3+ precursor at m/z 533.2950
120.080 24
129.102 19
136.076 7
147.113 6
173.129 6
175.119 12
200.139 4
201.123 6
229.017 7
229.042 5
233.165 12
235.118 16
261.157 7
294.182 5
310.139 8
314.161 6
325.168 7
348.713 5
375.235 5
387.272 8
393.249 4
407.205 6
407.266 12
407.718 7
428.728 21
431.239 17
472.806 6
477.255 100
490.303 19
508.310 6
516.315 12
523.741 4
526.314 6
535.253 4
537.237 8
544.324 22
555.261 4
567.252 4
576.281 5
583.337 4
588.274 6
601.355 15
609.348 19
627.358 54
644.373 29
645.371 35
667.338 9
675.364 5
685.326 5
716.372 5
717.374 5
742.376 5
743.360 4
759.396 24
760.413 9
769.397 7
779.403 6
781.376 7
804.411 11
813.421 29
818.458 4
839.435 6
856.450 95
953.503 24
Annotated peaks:
- 175.119: y1
- 387.272: y3
- 516.315: y4
- 644.373: y5
- 759.396: y6
- 856.450: y7
- 428.728: y7^2+
- 953.503: y8
- 477.255: y8^2+
- 235.118: b2
- 431.239: b4
- 544.324: b5
- 645.371: b6
- 742.376: y6-17
- 314.161: b3-18
- 526.314: b5-18
- 627.358: b6-18
- 294.182: internal PPV
- 310.139: internal PPD
- 407.266: internal PPVL
- 508.310: internal PPVLT
Interpretation: HPPVLTPPDQEVIR
Est. probability: 0.99
Close rivals: none close
Error: +0.5 ppm | Share of listed intensity explained: 60% | Bond coverage: 10 of 13 | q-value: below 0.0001 | Protein match: Isoform Beta-II of Protein kinase C beta type (PRKCB, P05771-2) | Protein positions: 636-649 | Organism: Homo sapiens | Order not fixed by the main ion series: H1-P2, P3-V4, V12-I13

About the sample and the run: The biological source of the sample is Homo sapiens. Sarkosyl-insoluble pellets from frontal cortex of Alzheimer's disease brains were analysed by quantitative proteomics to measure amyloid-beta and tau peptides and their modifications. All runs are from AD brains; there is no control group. The sample: material: frontal cortex; clinical group: Alzheimer's disease. Cleavage enzyme: trypsin. The instrument was Orbitrap Eclipse, and the fragmentation method was HCD.